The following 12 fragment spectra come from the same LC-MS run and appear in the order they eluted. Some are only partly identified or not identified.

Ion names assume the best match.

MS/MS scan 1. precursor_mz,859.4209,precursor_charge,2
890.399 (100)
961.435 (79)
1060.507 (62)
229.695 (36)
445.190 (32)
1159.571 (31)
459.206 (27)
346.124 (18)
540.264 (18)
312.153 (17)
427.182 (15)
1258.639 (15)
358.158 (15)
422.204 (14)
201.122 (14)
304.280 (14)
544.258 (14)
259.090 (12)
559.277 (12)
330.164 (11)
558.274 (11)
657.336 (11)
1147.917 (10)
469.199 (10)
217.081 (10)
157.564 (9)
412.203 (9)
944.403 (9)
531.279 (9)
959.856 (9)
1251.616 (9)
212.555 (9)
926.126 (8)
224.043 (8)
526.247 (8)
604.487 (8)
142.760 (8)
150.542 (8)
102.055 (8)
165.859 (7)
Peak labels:
422.204: y4
890.399: y8
961.435: y9 +A
1060.507: y10 +V
1159.571: y11 +V
1258.639: y12 +V
201.122: b2 +LS
330.164: b3 +E
459.206: b4 +E
558.274: b5 +V
657.336: b6 +V
944.403: y9-NH3
312.153: b3-H2O
540.264: b5-H2O
217.081: internal-SE
259.090: internal-EE
346.124: internal-SEE
358.158: internal-EEV
445.190: internal-SEEV
469.199: internal-PNQE
102.055: imm E
559.277: b5 13C
Plausible peptides:
* LSEEVVVAPNQESGMK at M+1 (90%)
Theoretical neutral mass: 1715.8400 Da; Share of listed intensity explained: 73%; From protein: Zinc finger CCCH domain-containing protein 14 (ZC3H14, Q6PJT7); Stretches of unproven order: L1-S2, P9-E12, S13-K16

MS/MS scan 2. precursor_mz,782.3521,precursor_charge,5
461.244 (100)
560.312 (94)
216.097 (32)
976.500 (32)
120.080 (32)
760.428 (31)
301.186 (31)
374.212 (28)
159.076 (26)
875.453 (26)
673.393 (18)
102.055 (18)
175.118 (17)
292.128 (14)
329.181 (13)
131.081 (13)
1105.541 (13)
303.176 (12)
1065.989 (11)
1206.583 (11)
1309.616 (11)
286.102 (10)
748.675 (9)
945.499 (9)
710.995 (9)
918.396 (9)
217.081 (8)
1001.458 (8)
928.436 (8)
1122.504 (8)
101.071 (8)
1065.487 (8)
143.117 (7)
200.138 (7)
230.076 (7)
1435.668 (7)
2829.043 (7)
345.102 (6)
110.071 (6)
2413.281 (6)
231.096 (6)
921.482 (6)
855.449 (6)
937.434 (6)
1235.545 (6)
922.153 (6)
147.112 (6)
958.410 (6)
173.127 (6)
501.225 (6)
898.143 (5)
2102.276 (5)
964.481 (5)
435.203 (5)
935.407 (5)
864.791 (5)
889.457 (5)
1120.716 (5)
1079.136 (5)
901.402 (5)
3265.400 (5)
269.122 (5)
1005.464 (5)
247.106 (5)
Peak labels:
175.118: y1 +R
303.176: y2 +Q
374.212: y3 +A
461.244: y4 +S
560.312: y5 +V
673.393: y6 +L
760.428: y7 +S
875.453: y8 +D
976.500: y9 +T
1105.541: y10 +E
1206.583: y11 +T
1435.668: y13 +ND
159.076: b2 +TG
216.097: b3 +G
329.181: b4 +I
501.225: b6 +GD
1309.616: b13
1065.487: b22++
1122.504: b23++ +N
748.675: b23+++
131.081: a2
301.186: a4
217.081: internal-DT
230.076: internal-DN
231.096: internal-TE
345.102: internal-DND
101.071: imm Q
102.055: imm E
110.071: imm H
120.080: imm F
1065.989: b22++ 13C
Plausible peptides:
* TGGIGDSRPPSFHPHAGGGSQENLDNDTETDSLVSAQR at M+1 (35%)
* TGGIGDSR(cit)PPSFHPHAGGGSQENLDNDTETDSLVSAQR (25%)
* TGGIGDSRPPSFHPHAGGGSQ(deam)ENLDNDTETDSLVSAQR (10%)

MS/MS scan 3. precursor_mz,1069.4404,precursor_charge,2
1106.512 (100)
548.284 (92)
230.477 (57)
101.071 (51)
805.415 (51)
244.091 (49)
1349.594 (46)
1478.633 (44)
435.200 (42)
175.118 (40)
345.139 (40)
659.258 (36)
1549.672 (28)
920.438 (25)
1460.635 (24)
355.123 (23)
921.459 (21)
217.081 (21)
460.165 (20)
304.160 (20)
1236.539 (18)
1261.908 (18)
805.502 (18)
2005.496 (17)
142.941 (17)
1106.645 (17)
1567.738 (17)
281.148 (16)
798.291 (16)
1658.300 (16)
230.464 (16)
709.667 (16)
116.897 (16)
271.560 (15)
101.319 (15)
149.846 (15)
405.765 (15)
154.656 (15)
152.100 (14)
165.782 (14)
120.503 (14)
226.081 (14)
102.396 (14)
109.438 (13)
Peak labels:
175.118: y1 +R
304.160: y2 +E
435.200: y3 +M
548.284: y4 +L
805.415: y7 +SAV
920.438: y8 +D
1106.512: y10 +GE
1349.594: y12 +NE
1478.633: y13 +E
1549.672: y14 +A
217.081: b2 +SE
345.139: b3 +Q
460.165: b4 +D
659.258: b6 +QA
1460.635: y13-H2O
244.091: internal-QD
101.071: imm Q
Plausible peptides:
* SEQDQAENEGEDSAVLMER at M+1 (30%)
* SEQDQ(deam)AENEGEDSAVLMER (5%)

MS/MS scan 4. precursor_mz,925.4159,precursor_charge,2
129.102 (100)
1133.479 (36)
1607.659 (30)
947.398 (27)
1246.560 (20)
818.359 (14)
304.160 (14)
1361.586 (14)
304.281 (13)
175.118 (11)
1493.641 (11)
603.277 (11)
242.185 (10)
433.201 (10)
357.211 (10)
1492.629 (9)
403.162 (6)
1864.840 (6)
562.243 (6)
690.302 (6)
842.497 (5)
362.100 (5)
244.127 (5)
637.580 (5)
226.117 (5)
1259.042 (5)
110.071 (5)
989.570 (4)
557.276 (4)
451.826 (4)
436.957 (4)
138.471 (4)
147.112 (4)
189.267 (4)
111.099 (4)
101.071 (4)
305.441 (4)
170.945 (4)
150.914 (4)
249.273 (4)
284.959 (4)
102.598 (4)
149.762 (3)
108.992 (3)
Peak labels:
175.118: y1 +R
304.160: y2 +E
433.201: y3 +E
562.243: y4 +E
690.302: y5 +Q
818.359: y6 +Q
947.398: y7 +E
1133.479: y8 +W
1246.560: y9 +L
1361.586: y10 +D
1492.629: y11 +M
1607.659: y12 +D
242.185: b2 +IK
357.211: b3 +D
603.277: b5 +MD
244.127: internal-KD
362.100: internal-DMD
557.276: internal-LWEQ
101.071: imm Q
1493.641: y11 13C
Plausible peptides:
* IKDMDLWEQQEEER at M+1 (90%)
Theoretical neutral mass: 1847.8360 Da; Share of listed intensity explained: 55%; From protein: Eukaryotic translation initiation factor 3 subunit A (EIF3A, Q14152); Stretches of unproven order: I1-K2

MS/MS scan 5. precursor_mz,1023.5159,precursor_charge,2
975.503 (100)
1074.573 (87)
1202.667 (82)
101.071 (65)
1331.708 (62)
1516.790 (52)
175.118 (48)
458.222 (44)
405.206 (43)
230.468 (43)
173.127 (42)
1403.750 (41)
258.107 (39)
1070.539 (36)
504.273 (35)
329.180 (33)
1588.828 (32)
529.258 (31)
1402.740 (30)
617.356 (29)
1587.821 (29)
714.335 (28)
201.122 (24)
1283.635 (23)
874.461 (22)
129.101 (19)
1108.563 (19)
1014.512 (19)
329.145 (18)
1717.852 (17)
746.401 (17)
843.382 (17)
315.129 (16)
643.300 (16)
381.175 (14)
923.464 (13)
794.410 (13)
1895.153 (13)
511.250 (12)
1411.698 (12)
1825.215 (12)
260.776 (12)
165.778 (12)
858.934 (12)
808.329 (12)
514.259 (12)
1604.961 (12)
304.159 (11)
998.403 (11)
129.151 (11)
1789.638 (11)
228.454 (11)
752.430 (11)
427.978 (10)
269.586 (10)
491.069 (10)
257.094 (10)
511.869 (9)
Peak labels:
175.118: y1 +R
304.159: y2 +E
405.206: y3 +T
504.273: y4 +V
617.356: y5 +I
746.401: y6 +E
874.461: y7 +Q
975.503: y8 +T
1074.573: y9 +V
1202.667: y10 +K
1331.708: y11 +E
1402.740: y12 +A
1516.790: y13 +N
1587.821: y14 +A
794.410: y14++
858.934: y15++ +E
201.122: b2 +SL
329.180: b3 +Q
458.222: b4 +E
529.258: b5 +A
643.300: b6 +N
714.335: b7 +A
843.382: b8 +E
1070.539: b10 +KV
511.250: b5-H2O
173.127: a2
1014.512: prec-NH3++
258.107: internal-QE
315.129: internal-EAN
329.145: internal-QEA
101.071: imm Q
1403.750: y12 13C
1588.828: y14 13C
Plausible peptides:
* SLQEANAEKVTQEIVTER at M+1 (90%)
Theoretical neutral mass: 2044.0437 Da; Share of listed intensity explained: 77%; From protein: Desmoglein-2 (DSG2, Q14126); Stretches of unproven order: S1-L2

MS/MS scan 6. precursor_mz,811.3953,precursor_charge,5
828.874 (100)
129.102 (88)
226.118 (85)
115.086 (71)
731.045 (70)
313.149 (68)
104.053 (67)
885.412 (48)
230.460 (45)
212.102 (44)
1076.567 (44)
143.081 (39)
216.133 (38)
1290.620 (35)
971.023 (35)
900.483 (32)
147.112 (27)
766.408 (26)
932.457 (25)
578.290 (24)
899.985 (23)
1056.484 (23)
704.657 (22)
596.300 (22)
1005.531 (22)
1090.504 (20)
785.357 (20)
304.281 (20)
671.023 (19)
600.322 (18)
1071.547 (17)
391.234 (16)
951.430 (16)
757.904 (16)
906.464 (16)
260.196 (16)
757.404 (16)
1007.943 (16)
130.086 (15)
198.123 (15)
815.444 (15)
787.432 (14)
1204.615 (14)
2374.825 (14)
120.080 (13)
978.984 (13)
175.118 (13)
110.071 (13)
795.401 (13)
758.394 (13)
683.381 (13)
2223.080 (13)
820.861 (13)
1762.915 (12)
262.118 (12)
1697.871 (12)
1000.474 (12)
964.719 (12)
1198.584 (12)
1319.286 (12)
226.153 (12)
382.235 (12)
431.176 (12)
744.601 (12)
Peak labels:
147.112: y1 +K
260.196: y2 +L
391.234: y3 +M
795.401: y6 +FEQ
932.457: y7 +H
785.357: y13++
828.874: y14++ +S
885.412: y15++ +L
1007.943: y17++ +NM
1056.484: y18++ +P
704.657: y18+++
143.081: b2 +AA
971.023: b20++
1076.567: b22++ +PN
129.102: y1-H2O
130.086: y1-NH3
115.086: a2
313.149: internal-PQS
596.300: internal-PQSPSV
104.053: imm M
110.071: imm H
120.080: imm F
Plausible peptides:
* AAPQSPSVPKKPGPPVLSSDPNMLSNEEAGHHFEQMLK at M+1 (90%)
Theoretical neutral mass: 4050.9932 Da; Share of listed intensity explained: 48%; From protein: Nuclear pore complex protein Nup155 (NUP155, O75694); Stretches of unproven order: P3-D20, N26-H31, F33-Q35

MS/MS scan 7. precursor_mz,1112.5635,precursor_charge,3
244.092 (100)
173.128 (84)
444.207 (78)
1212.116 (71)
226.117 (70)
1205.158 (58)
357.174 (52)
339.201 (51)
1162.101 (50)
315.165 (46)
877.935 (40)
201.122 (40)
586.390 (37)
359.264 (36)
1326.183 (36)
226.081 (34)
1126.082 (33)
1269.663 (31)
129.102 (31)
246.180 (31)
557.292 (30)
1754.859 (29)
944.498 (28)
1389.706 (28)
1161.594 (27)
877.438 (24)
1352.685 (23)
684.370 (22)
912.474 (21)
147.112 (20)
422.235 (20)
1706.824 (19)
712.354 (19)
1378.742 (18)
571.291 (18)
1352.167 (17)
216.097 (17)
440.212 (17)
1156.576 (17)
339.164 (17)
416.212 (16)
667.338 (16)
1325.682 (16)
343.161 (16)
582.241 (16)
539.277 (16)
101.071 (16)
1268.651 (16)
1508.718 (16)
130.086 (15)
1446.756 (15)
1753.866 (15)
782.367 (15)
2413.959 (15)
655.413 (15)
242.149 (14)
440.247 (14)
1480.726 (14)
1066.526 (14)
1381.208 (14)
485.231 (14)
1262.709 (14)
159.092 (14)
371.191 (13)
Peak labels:
147.112: y1 +K
246.180: y2 +V
359.264: y3 +I
586.390: y5 +QV
944.498: y8 +END
1156.576: y10 +PD
1753.866: y15
877.438: y15++
1126.082: y20++
1161.594: y21++ +A
1212.116: y22++ +T
1268.651: y23++ +L
1325.682: y24++ +N
1389.706: y25++ +Q
201.122: b2 +TV
315.165: b3 +N
444.207: b4 +E
557.292: b5 +L
912.474: b8 +QNL
129.102: y1-H2O
130.086: y1-NH3
1381.208: y25-NH3++
539.277: b5-H2O
667.338: b6-H2O
782.367: b7-NH3
173.128: a2
416.212: a4
216.097: internal-NE-CO
226.081: internal-NE-H2O
242.149: internal-LQ
244.092: internal-NE
339.164: internal-NEL-H2O
343.161: internal-VNE
357.174: internal-NEL
371.191: internal-ELQ
485.231: internal-NELQ
101.071: imm Q
877.935: y15++ 13C
1162.101: y21++ 13C
1326.183: y24++ 13C
1754.859: y15 13C
Plausible peptides:
* TVNELQNLTAAEVVVPRDQTPDENDQVIVK at M+1 (90%)
Theoretical neutral mass: 3333.7052 Da; Share of listed intensity explained: 71%; From protein: Insulin-like growth factor 2 mRNA-binding protein 1 (IGF2BP1, Q9NZI8); Stretches of unproven order: T1-V2, A11-V15, P16-T20, P21-D22, E23-D25, Q26-V27

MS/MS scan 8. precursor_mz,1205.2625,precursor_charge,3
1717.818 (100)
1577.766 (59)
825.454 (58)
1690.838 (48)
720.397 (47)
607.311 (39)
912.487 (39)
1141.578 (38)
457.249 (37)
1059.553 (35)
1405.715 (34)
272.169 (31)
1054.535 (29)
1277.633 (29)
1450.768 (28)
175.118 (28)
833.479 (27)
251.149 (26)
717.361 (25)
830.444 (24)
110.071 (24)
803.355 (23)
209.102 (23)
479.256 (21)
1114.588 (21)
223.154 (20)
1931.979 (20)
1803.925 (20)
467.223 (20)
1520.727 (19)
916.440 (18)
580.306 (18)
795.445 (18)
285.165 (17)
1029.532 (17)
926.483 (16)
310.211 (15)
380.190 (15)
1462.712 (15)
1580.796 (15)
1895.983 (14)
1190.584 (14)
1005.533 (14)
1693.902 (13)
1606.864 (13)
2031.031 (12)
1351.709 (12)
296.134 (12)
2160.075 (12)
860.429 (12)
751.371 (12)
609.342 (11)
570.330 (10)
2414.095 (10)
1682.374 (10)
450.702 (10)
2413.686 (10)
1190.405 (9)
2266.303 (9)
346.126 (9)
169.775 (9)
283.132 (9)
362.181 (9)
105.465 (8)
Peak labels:
175.118: y1 +R
272.169: y2 +P
457.249: y4 +GQ
570.330: y5 +I
825.454: y8 +PAS
912.487: y9 +S
1059.553: y10 +F
1190.584: y11 +M
1277.633: y12 +S
1462.712: y14 +GQ
1717.818: y17 +PGT
285.165: b2 +RQ
609.342: b5 +PNI
795.445: b7 +SV
926.483: b8 +M
1054.535: b9 +Q
1141.578: b10 +S
1351.709: b12 +PL
1450.768: b13 +V
1606.864: b15 +GV
1895.983: b18 +TST
310.211: internal-PLV
Plausible peptides:
* RQPNISVMQSPLVGVTSTPGTGQSMFSPASIGQPR at M+1 (40%)

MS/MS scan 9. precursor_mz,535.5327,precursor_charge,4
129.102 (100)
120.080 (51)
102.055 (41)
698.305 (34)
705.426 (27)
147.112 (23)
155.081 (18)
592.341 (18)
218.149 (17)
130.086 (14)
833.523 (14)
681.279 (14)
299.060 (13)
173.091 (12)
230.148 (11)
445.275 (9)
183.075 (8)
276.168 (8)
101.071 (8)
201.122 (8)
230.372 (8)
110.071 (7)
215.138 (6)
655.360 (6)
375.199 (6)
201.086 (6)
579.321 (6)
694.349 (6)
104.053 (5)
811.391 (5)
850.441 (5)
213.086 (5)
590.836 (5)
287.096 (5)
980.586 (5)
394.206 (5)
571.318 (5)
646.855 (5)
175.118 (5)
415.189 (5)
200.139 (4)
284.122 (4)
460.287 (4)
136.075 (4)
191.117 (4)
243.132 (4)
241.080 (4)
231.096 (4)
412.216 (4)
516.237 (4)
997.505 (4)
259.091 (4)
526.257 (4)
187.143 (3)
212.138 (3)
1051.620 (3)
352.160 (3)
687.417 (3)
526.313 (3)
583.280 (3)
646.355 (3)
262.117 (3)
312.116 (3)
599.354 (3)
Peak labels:
147.112: y1 +K
218.149: y2 +A
445.275: y4 +NL
592.341: y5 +F
705.426: y6 +L
833.523: y7 +K
980.586: y8 +F
1051.620: y9 +A
526.313: y9++
590.836: y10++ +E
655.360: y11++ +E
201.086: b2 +EA
129.102: y1-H2O
130.086: y1-NH3
200.139: y2-H2O
201.122: y2-NH3
646.355: y11-H2O++
183.075: b2-H2O
284.122: b3-H2O
412.216: b4-H2O
526.257: b5-H2O
583.280: b6-H2O
698.305: b7-H2O
811.391: b8-H2O
102.055: a1
173.091: a2
212.138: internal-TK-H2O
215.138: internal-LE-CO
230.148: internal-TK
231.096: internal-EE-CO
241.080: internal-EE-H2O
243.132: internal-LE
259.091: internal-EE
262.117: internal-FN
276.168: internal-FK
287.096: internal-NGD
375.199: internal-LFN
415.189: internal-KNGD
460.287: internal-AFKL
120.080: imm F
646.855: y11-H2O++ 13C
Plausible peptides:
* EATKNGDLEEAFKLFNLAK at M+1 (99%)
Theoretical neutral mass: 2137.1055 Da; Share of listed intensity explained: 78%; From protein: DNA excision repair protein ERCC-6-like (ERCC6L, Q2NKX8); Stretches of unproven order: E1-A2, T3-L8, N16-L17

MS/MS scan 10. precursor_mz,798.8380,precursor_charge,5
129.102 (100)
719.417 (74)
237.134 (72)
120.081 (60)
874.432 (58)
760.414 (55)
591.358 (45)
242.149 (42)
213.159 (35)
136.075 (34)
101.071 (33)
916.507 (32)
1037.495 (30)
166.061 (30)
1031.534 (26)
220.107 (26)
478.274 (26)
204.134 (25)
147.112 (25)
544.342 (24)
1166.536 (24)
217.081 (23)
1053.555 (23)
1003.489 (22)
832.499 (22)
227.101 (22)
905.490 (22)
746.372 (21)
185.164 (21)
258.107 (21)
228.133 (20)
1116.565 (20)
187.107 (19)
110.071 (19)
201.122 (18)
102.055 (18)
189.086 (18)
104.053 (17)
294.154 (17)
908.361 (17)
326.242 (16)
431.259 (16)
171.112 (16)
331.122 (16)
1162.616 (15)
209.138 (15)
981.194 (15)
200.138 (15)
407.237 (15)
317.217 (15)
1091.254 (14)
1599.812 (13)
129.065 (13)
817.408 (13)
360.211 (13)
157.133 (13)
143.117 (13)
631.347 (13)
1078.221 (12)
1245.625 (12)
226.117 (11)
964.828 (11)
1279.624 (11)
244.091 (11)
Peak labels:
147.112: y1 +K
204.134: y2 +G
317.217: y3 +L
431.259: y4 +N
544.342: y5 +I
760.414: y7 +TD
916.507: y9 +GV
1031.534: y10 +D
1245.625: y12 +DV
1599.812: y15 +PEK
905.490: y25+++
981.194: y27+++ +NL
237.134: b2 +VH
294.154: b3 +G
407.237: b4 +L
478.274: b5 +A
591.358: b6 +L
719.417: b7 +Q
360.211: b7++
832.499: b8 +I
1162.616: b11 +SEN
129.102: y1-H2O
187.107: y2-NH3
209.138: a2
143.117: internal-GL-CO
171.112: internal-GL
185.164: internal-VL-CO
189.086: internal-SE-CO
200.138: internal-NL-CO
201.122: internal-IS
213.159: internal-VL
217.081: internal-SE
227.101: internal-PE
228.133: internal-NL
242.149: internal-LQ
244.091: internal-EN
331.122: internal-SEN
101.071: imm Q
102.055: imm E
110.071: imm H
120.081: imm F
Plausible peptides:
* VHGLALQISENLFSNKVLNALKPEKDVDGVTDINLGK at M+1 (70%)
* VHGLALQISENLFSN(deam)KVLNALKPEKDVDGVTDINLGK (15%)
* VHGLALQISENLFSNKVLN(deam)ALKPEKDVDGVTDINLGK (10%)
From protein: Monofunctional C1-tetrahydrofolate synthase, mitochondrial (MTHFD1L, Q6UB35)

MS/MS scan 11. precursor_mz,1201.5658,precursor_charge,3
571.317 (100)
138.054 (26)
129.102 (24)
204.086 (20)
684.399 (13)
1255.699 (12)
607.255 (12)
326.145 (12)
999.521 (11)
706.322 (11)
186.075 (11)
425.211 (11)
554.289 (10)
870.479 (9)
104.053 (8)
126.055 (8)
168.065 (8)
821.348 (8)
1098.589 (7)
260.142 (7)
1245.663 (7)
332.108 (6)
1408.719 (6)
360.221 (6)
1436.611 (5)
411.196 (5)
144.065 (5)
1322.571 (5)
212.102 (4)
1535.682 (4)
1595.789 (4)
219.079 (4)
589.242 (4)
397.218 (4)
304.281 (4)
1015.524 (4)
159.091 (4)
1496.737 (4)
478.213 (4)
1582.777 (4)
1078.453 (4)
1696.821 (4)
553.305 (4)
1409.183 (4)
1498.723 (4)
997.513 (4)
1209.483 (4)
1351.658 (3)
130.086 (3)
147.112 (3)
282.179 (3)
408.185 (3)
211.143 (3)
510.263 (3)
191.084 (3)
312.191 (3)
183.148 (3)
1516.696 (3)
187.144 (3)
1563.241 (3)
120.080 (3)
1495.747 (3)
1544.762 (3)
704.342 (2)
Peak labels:
147.112: y1 +K
360.221: y3 +NV
571.317: y5 +PN
684.399: y6 +I
870.479: y7 +W
999.521: y8 +E
1098.589: y9 +V
1245.663: y10 +F
1408.719: y11 +Y
1495.747: y12 +S
1582.777: y13 +S
1696.821: y14 +N
1498.723: y25++
1563.241: y26++ +E
219.079: b2 +MS
478.213: b4 +MK
607.255: b5 +E
706.322: b6 +V
821.348: b7 +D
1078.453: b9 +EQ
1209.483: b10 +M
1322.571: b11 +L
1436.611: b12 +N
1535.682: b13 +V
1516.696: b25++
129.102: y1-H2O
130.086: y1-NH3
554.289: y5-NH3
332.108: b3-H2O
589.242: b5-H2O
191.084: a2
183.148: internal-IP-CO
211.143: internal-IP
212.102: internal-PN
260.142: internal-MK
326.145: internal-PNN
397.218: internal-WIP
425.211: internal-PNNV
104.053: imm M
120.080: imm F
159.091: imm W
1496.737: y12 13C
Plausible peptides:
* MSMKEVDEQMLNVQN(deam)KNSSYFVEWIPNNVK (45%)
* MSMKEVDEQMLNVQ(deam)NKNSSYFVEWIPNNVK (35%)
* MSMKEVDEQMLNVQNKNSSYFVEWIPNNVK at M+1 (10%)
* MSMKEVDEQMLNVQNKN(deam)SSYFVEWIPNNVK (10%)

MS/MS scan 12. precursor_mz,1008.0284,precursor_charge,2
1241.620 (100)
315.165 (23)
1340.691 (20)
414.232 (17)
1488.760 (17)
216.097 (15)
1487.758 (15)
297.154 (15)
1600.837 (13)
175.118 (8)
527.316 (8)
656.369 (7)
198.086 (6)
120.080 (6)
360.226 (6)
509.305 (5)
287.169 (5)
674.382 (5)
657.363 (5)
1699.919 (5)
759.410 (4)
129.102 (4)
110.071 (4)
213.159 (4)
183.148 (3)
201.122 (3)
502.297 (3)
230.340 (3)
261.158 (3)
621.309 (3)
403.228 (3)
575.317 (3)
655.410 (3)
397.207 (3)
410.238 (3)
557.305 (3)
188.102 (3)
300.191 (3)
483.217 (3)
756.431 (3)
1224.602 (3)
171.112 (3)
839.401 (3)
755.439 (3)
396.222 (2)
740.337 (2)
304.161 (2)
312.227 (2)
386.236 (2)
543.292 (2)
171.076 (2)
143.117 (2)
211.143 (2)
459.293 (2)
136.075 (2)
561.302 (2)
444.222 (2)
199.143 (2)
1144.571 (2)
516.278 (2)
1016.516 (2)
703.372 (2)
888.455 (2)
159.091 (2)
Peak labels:
175.118: y1 +R
304.161: y2 +E
403.228: y3 +V
502.297: y4 +V
759.410: y6 +AW
888.455: y7 +E
1016.516: y8 +Q
1144.571: y9 +Q
1241.620: y10 +P
621.309: y10++
1340.691: y11 +V
1487.758: y12 +F
1600.837: y13 +L
1699.919: y14 +V
216.097: b2 +NT
315.165: b3 +V
414.232: b4 +V
527.316: b5 +L
674.382: b6 +F
1224.602: y10-NH3
198.086: b2-H2O
297.154: b3-H2O
396.222: b4-H2O
397.207: b4-NH3
509.305: b5-H2O
656.369: b6-H2O
657.363: b6-NH3
755.439: b7-H2O
756.431: b7-NH3
188.102: a2
287.169: a3
386.236: a4
199.143: internal-VV
201.122: internal-TV
213.159: internal-VL
261.158: internal-LF
300.191: internal-TVV
312.227: internal-VVL
360.226: internal-VLF
459.293: internal-VVLF
483.217: internal-PQQE
740.337: internal-PQQEAW
120.080: imm F
159.091: imm W
1488.760: y12 13C
Plausible peptides:
* NTVVLFVPQQEAWVVER at M+1 (90%)
Theoretical neutral mass: 2013.0684 Da; Share of listed intensity explained: 88%; From protein: Stomatin-like protein 2, mitochondrial (STOML2, Q9UJZ1); Stretches of unproven order: N1-T2, A12-W13

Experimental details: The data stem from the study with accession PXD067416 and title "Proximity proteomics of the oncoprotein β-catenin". Species sampled: Homo sapiens. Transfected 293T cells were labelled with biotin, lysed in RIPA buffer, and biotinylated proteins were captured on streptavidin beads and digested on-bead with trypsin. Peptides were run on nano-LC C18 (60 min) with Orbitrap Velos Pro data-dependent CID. Sample conditions: strain: HEK293T; material: cells, streptavidin pull-down of biotinylated proteins; treatment: biotin; dose: 500 µM biotin; time: 3 h biotin labelling; medium: DMEM with 10% fetal bovine serum. Digestion enzyme: trypsin. Acquired on LTQ Orbitrap Velos with HCD.